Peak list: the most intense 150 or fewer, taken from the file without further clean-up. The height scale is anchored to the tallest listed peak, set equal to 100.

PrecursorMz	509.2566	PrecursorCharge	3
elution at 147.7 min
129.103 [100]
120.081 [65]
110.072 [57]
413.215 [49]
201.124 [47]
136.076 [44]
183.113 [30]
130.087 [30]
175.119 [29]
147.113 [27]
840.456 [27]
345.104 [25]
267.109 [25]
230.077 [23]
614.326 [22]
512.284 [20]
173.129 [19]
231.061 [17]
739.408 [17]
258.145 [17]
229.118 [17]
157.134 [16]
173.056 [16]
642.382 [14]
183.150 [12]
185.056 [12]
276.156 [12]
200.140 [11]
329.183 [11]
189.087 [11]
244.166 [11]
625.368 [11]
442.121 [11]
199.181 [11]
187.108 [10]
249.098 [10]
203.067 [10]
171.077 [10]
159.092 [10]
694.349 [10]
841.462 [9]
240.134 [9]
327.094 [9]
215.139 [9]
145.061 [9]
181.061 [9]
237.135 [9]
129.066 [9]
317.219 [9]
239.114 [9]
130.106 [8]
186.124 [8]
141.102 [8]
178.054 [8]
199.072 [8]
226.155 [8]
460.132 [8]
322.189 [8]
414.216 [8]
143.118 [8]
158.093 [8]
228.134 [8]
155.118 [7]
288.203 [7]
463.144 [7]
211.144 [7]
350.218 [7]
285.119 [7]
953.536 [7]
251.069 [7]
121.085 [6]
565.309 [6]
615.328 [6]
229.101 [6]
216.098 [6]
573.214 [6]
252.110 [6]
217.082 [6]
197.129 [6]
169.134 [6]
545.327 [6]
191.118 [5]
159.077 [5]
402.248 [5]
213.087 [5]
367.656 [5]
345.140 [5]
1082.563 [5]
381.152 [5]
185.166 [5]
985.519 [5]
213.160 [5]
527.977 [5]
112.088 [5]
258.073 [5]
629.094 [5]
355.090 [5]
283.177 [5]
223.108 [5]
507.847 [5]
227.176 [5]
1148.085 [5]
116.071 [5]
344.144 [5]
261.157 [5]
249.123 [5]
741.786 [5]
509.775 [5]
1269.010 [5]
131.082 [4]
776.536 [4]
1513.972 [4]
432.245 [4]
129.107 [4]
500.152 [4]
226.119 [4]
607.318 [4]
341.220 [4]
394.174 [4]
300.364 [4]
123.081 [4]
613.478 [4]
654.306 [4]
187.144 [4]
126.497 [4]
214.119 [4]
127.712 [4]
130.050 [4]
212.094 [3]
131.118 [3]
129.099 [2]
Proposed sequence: LDDGGDLTNLVHEK (0.99)
Monoisotopic mass: 1524.7420 Da | Error: +3.9 ppm | Backbone bonds with an ion: 10 of 13 | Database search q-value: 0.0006 | Precursor neutral mass: 1524.748 Da | Order not fixed by the main ion series: L1-D2, G4-D6
What each peak is: imm H = 110.072, y1-18 = 129.103, y1-17 = 130.087, y1 = 147.113, a2 = 201.124, b2 = 229.118, internal DGG = 230.077, y2-18 = 258.145, y2 = 276.156, internal LTN = 329.183, b3 = 344.144, internal DDGG = 345.104, internal LVH = 350.218, y3 = 413.215, y3 isotope = 414.216, y4 = 512.284, b6 = 573.214, y5 = 625.368, y6 = 739.408, y7 = 840.456, y7 isotope = 841.462, y8 = 953.536

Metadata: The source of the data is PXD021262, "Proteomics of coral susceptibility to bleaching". Sample details: organism: Montipora capitata; material: coral tissue and skeletal matrix. Digestion was done with trypsin. The peptide ions were fragmented by HCD; the mass spectrometer was Q Exactive.